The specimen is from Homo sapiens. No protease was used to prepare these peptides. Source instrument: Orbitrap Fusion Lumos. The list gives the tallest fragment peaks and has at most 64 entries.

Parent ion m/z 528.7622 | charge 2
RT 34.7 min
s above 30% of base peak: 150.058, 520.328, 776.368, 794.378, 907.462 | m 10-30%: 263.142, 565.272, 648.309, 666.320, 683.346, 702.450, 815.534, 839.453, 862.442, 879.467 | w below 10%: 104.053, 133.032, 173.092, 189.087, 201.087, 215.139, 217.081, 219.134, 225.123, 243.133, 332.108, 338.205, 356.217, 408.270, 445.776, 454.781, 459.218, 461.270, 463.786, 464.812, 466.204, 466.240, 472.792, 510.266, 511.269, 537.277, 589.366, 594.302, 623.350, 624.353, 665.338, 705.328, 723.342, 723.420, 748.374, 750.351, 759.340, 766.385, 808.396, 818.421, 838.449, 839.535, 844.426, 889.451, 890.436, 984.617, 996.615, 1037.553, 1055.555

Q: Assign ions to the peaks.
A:
794.378 b7
776.368 b7-H2O
907.462 b8
150.058 y1
565.272 b5
879.467 a8
263.142 y2
666.320 b6
648.309 b6-H2O
766.385 a7
466.204 b4
890.436 b8-NH3
889.451 b8-H2O
537.277 a5
201.087 b2
173.092 a2
104.053 M immonium
466.240 int QHVT

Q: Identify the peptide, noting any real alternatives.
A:
1. AEQHVTQLM (confident)
Probable co-eluting peptide: ELLLKNKSL (2+), giving y2 219.134, b2 243.133, b3 356.217, y4 461.270, y5 589.366, y6 702.450, y7 815.534, b7 839.535